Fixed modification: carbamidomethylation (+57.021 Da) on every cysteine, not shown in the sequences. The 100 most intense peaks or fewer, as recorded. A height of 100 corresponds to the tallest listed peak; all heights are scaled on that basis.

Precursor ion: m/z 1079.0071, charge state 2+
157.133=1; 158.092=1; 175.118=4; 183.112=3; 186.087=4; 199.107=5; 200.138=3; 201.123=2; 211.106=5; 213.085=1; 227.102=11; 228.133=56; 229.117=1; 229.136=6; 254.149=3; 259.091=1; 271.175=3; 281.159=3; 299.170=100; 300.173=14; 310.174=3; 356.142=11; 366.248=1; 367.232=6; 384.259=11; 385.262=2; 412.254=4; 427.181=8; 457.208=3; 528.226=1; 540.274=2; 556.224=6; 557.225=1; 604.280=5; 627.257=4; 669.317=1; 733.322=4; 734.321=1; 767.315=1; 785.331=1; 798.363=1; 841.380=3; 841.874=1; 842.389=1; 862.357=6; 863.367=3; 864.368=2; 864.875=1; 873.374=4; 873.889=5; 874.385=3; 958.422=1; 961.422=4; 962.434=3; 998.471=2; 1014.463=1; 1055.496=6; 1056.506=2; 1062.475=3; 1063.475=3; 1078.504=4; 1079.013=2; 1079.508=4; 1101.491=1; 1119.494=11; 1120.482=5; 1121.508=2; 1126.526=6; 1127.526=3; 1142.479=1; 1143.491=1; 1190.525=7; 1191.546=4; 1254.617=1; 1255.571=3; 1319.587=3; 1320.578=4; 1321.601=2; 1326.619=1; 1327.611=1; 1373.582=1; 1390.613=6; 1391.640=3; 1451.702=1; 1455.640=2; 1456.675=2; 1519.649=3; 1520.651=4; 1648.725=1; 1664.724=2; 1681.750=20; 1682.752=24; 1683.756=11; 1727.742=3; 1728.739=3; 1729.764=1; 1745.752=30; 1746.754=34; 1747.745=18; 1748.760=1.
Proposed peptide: not identified

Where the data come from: Digestion: trypsin. The peptides were measured on Q Exactive.